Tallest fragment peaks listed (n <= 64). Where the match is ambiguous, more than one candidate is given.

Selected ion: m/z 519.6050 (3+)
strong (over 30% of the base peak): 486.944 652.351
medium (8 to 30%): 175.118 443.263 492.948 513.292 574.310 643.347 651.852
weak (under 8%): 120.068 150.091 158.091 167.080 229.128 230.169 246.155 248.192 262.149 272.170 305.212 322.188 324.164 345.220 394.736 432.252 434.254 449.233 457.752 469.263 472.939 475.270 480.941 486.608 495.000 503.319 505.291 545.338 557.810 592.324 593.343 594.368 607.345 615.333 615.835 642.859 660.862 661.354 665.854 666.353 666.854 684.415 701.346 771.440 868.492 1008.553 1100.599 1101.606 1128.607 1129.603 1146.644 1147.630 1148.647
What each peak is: 158.09 y1-NH3, 175.12 y1, 229.13 y2-NH3, 246.16 y2, 305.21 tag ion, 345.22 y3, 394.74 y7(2+), 432.25 y4, 434.25 b1, 443.26 y8(2+), 457.75 b6-H3PO4(2+), 486.94 parent-H3PO4(3+), 505.29 b2, 513.29 y10-H3PO4(2+), 545.34 y5, 557.81 b8-H3PO4(2+), 574.31 b3-H3PO4, 607.35 b9-H3PO4(2+), 642.86 b10-H3PO4(2+), 684.42 y6-NH3, 771.44 y7-NH3, 868.49 y8-NH3
Best candidate: (tmtpro)-EAS(ph)PSRLSVAR
Estimated probability: 0.99
Could also be: nothing close
Matched intensity: 57%
Cleavages seen: 9 of 10
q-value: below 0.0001
Neutral mass: 1555.793 Da

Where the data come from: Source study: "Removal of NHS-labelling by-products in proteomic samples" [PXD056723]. The study's record names Homo sapiens and Bos taurus. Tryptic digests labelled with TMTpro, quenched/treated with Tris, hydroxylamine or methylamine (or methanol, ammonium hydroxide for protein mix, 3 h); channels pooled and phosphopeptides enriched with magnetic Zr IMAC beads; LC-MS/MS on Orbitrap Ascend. Sample details: strain: Expi293; material: cell line tryptic peptides; treatment: pooled quench conditions; extract: phosphopeptide enriched (Zr IMAC); pooled channels: Tris, hydroxylamine, methylamine quench. Enzyme used for proteolysis: trypsin. Fragmentation: HCD; instrument: Orbitrap Ascend.